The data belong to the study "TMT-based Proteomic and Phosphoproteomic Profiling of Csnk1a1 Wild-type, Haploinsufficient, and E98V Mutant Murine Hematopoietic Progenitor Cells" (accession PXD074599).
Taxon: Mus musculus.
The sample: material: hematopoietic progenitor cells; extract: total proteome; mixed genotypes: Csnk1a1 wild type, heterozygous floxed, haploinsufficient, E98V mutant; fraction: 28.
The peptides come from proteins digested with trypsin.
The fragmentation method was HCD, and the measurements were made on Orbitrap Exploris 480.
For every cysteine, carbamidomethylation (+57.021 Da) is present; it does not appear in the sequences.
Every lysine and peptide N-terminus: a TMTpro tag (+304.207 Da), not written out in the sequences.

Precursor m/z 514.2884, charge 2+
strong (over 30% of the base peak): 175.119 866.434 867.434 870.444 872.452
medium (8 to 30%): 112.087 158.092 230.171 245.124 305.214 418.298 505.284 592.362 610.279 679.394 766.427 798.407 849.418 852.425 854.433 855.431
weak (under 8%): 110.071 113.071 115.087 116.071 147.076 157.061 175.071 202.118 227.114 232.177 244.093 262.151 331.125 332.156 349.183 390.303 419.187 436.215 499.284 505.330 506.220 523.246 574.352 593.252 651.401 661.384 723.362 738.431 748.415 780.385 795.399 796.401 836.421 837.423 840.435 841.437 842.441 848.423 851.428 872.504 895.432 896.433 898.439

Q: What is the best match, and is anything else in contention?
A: LSSSSSR [99%]

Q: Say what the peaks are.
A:
y1	175.119
y2	262.151
y3	349.183
y4	436.215
y5	523.246
y6	610.279
b1	418.298
b2	505.330
b3	592.362
b4	679.394
b5	766.427
y1-NH3	158.092
y2-NH3	245.124
y3-NH3	332.156
y4-NH3	419.187
y5-NH3	506.220
y6-NH3	593.252
b3-H2O	574.352
b4-H2O	661.384
b5-H2O	748.415
a1	390.303
a4	651.401
a5	738.431
precursor-H2O 2+	505.284
R-NH3 immonium	112.087
cleaved tag	305.214

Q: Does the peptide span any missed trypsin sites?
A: Count: 0.

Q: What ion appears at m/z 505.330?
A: m/z 505.330 is b2: the first 2 residues (LS), charge 1+.

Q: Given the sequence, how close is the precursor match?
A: From the calculated m/z, 514.2888, an error of -0.8 ppm follows.